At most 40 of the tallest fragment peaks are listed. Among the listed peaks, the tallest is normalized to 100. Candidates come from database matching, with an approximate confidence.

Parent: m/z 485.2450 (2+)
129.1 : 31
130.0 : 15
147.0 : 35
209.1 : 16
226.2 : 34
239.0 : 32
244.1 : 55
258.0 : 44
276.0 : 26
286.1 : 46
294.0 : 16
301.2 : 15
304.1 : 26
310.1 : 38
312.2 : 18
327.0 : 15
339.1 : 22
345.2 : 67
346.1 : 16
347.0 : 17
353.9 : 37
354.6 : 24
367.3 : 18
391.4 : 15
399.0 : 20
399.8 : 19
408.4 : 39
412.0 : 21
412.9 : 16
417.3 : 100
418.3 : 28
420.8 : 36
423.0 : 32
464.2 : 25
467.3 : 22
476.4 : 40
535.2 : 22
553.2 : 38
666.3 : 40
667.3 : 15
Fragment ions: 147.0 -> y1, 244.1 -> y2, 553.2 -> y4, 666.3 -> y5, 304.1 -> b3, 417.3 -> b4, 129.1 -> y1-H2O, 226.2 -> y2-H2O, 535.2 -> y4-H2O, 286.1 -> b3-H2O, 276.0 -> a3, 476.4 -> p-H2O 2+, 418.3 -> b4 isotope, 667.3 -> y5 isotope
Putative peptide: SCLLT[Phospho]KPK 0.90
Molecular formula: C39H73N10O14PS | Theoretical neutral mass: 968.4766 Da | Precursor mass error: -1.2 ppm

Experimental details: Sampled organism(s): Mus musculus. Note that the instrument was Orbitrap Fusion Lumos. Fragment masses are of low resolution, good to about 0.5 m/z.